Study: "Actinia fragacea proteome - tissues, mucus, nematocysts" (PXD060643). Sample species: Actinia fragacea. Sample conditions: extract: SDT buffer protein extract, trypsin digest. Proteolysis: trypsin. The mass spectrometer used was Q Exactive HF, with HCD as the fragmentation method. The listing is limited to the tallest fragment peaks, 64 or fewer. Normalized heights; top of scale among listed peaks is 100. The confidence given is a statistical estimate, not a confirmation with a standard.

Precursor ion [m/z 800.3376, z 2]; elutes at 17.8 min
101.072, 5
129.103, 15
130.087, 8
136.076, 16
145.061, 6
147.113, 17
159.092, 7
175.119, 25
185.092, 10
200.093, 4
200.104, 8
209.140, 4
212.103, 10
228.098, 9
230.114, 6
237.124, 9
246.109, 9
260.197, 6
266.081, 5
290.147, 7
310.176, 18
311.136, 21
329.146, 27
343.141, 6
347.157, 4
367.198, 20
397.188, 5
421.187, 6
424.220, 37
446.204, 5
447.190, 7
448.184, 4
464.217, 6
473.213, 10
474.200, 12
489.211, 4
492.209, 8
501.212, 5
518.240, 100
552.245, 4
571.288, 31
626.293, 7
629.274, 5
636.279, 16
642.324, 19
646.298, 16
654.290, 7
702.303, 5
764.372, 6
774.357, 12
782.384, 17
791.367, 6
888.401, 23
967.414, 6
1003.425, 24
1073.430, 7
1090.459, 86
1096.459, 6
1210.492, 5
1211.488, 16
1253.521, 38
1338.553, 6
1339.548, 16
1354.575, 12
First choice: SGTTYSDNQQPMDR 99%
Modifications: none
Chemical formula: C63H98N20O27S
Mass error: -1.5 ppm
Share of listed intensity explained: 51%
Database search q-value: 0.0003
Cleavage: one end was not made by the enzyme
Peaks accounted for:
101.072, 5 Imm-Q
129.103, 15 none
130.087, 8 none
136.076, 16 Imm-Y
145.061, 6 b2
147.113, 17 none
159.092, 7 none
175.119, 25 y1
185.092, 10 none
200.093, 4 none
200.104, 8 none
209.140, 4 none
212.103, 10 none
228.098, 9 b3-H2O
230.114, 6 none
237.124, 9 none
246.109, 9 b3
260.197, 6 none
266.081, 5 none
290.147, 7 y2
310.176, 18 none
311.136, 21 none
329.146, 27 b4-H2O
343.141, 6 none
347.157, 4 b4
367.198, 20 none
397.188, 5 none
421.187, 6 y3
424.220, 37 none
446.204, 5 none
447.190, 7 none
448.184, 4 none
464.217, 6 none
473.213, 10 none
474.200, 12 none
489.211, 4 none
492.209, 8 b5-H2O
501.212, 5 y4-NH3
518.240, 100 y4
552.245, 4 none
571.288, 31 none
626.293, 7 none
629.274, 5 y5-NH3
636.279, 16 none
642.324, 19 none
646.298, 16 y5
654.290, 7 none
702.303, 5 none
764.372, 6 none
774.357, 12 y6
782.384, 17 none
791.367, 6 none
888.401, 23 y7
967.414, 6 none
1003.425, 24 y8
1073.430, 7 y9-NH3
1090.459, 86 y9
1096.459, 6 none
1210.492, 5 none
1211.488, 16 none
1253.521, 38 y10
1338.553, 6 none
1339.548, 16 none
1354.575, 12 y11